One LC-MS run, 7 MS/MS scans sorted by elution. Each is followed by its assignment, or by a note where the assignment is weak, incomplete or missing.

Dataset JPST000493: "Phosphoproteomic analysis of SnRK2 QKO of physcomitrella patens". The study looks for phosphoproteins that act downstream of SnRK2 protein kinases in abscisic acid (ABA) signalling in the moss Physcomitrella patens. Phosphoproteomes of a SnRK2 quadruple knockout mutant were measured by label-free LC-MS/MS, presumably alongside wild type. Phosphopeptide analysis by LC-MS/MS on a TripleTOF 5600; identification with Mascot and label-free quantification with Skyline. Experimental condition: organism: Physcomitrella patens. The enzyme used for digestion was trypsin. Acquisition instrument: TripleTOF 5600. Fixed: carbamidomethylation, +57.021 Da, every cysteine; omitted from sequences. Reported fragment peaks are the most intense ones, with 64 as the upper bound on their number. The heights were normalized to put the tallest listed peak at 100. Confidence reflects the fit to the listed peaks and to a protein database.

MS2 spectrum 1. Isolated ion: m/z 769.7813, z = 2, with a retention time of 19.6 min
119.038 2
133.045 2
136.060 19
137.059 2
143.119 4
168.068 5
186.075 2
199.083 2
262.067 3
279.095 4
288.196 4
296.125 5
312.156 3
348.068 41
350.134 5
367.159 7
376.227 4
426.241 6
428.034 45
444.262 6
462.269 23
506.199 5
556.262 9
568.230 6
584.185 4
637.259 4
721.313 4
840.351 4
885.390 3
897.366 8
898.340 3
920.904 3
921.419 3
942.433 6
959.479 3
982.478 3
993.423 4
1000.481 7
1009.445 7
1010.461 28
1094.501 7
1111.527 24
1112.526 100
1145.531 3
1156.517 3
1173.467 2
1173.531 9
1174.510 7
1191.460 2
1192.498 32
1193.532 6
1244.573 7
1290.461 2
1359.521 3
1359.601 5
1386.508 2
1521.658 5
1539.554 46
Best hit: no confident match
Precursor neutral mass: 1537.548 Da

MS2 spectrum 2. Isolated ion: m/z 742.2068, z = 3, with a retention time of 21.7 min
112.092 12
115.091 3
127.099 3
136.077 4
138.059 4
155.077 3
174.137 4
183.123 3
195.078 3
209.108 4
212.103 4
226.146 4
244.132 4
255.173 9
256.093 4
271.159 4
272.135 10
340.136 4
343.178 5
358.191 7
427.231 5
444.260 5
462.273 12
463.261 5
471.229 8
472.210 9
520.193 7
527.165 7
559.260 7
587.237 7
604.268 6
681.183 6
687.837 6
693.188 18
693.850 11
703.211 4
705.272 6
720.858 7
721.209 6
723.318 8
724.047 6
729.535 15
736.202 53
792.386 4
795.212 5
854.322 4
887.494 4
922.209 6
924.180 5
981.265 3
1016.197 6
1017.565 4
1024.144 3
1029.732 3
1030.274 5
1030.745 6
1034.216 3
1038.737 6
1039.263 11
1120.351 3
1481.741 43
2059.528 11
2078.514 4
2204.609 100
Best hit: no confident match
Precursor neutral mass: 2223.599 Da

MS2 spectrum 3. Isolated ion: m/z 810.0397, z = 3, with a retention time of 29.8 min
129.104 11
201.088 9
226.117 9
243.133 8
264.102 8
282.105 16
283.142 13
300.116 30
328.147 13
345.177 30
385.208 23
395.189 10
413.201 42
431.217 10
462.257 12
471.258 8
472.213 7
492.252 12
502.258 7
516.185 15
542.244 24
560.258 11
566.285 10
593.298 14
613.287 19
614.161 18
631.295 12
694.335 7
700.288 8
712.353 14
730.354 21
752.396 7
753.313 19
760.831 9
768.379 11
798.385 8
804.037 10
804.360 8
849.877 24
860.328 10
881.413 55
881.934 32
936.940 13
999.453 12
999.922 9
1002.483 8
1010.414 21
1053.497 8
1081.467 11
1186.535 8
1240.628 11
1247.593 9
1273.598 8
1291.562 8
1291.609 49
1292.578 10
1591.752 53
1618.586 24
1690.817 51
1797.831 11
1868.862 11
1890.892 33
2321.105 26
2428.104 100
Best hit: unidentified
Precursor neutral mass: 2427.097 Da

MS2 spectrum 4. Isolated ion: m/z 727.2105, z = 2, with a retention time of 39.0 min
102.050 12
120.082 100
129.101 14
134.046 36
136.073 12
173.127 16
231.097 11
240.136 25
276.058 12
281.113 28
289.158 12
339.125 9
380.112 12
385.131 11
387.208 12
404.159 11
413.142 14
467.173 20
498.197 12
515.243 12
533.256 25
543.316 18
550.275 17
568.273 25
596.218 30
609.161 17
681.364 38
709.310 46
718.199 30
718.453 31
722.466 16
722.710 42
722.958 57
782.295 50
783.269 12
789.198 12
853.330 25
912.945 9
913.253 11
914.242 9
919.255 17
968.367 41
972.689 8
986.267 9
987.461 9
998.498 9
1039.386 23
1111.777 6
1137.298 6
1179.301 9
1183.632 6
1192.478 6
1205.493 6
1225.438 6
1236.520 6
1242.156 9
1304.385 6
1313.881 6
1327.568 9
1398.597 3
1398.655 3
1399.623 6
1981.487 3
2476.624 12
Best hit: not identified
Precursor neutral mass: 1452.406 Da

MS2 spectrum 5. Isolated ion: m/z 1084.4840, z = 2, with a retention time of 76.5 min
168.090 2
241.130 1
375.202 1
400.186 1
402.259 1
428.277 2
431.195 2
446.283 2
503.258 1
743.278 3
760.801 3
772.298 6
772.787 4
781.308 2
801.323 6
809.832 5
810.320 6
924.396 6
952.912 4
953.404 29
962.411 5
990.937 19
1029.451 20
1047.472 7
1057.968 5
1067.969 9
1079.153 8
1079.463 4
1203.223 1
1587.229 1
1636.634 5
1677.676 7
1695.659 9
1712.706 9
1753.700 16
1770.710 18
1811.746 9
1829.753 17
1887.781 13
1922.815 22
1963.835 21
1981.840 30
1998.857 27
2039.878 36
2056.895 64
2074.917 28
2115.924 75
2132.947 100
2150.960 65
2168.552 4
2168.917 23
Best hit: none found
Precursor neutral mass: 2166.953 Da

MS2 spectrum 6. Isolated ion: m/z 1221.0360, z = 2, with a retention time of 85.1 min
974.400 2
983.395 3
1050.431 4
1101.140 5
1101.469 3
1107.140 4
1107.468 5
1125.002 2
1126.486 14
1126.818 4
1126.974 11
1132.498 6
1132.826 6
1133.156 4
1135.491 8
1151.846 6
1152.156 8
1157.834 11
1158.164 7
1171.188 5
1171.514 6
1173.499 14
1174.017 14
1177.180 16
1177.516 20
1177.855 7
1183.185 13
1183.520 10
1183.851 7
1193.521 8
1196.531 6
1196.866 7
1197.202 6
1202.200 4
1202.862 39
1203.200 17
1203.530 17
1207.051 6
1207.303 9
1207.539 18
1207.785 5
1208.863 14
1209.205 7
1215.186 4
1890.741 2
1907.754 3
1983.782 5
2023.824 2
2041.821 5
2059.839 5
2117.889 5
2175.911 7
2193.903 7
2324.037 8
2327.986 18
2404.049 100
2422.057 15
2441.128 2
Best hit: unidentified
Precursor neutral mass: 2440.057 Da

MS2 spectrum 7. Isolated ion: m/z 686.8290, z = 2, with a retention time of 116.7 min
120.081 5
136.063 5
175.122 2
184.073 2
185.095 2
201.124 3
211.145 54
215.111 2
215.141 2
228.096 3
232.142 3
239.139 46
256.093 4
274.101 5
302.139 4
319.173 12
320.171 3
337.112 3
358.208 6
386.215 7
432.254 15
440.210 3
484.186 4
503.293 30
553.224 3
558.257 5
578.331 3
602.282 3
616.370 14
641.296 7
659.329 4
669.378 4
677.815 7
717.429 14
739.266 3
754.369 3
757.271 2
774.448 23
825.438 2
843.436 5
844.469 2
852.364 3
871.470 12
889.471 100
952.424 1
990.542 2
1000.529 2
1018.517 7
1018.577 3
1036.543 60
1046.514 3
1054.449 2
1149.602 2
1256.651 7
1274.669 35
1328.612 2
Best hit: no confident match
Precursor neutral mass: 1371.643 Da